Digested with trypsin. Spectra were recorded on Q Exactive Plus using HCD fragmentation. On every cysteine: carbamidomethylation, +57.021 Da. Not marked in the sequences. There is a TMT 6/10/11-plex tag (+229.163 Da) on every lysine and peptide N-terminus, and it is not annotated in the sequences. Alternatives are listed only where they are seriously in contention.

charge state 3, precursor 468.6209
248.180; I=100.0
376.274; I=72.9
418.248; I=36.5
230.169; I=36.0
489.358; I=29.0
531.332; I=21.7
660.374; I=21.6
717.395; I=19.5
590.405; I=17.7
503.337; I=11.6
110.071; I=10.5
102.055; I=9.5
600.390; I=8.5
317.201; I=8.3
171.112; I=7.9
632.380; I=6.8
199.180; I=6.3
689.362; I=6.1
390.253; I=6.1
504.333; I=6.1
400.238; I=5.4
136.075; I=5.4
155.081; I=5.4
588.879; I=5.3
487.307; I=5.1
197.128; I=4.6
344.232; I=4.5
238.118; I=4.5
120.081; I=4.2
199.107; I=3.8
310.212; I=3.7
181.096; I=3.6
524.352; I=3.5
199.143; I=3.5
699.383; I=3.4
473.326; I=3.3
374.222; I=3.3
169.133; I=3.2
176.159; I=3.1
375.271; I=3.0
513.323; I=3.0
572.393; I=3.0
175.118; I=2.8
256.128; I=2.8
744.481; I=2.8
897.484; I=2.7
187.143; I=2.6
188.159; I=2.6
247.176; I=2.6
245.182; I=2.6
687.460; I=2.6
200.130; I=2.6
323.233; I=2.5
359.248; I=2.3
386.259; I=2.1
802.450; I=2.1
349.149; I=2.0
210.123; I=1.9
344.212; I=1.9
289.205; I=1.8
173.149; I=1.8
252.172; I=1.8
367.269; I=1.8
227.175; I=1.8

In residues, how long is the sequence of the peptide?
Length: 9 residues.

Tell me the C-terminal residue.
Lysine [K].

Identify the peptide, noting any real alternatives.
STIEGPTIK
Confidence: 0.99

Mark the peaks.
y1 (376.274); y2 (489.358); y2^2 (245.182); y3 (590.405); y4 (687.460); y4^2 (344.232); y5 (744.481); b1 (317.201); b2 (418.248); b3 (531.332); b4 (660.374); b5 (717.395); y1-17 (359.248); y3-18 (572.393); b2-18 (400.238); b3-18 (513.323); b5-18 (699.383); b7-18 (897.484); a1 (289.205); a2 (390.253); a3 (503.337); a4 (632.380); int(GP) (155.081); int(PT-28) (171.112); int(PT-18) (181.096); int(PT) (199.107); int(GPT-18) (238.118); int(GPT) (256.128); imm. E (102.055); cleaved tag (230.169)

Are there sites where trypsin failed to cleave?
It has none.

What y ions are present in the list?
y1, y2, y3, y4 and y5.

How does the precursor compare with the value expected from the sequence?
The computed m/z is 468.6219; the error is therefore -2.0 ppm.

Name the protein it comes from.
Structural maintenance of chromosomes flexible hinge domain-containing protein 1 (Smchd1, Q6P5D8), residues 1351 to 1359.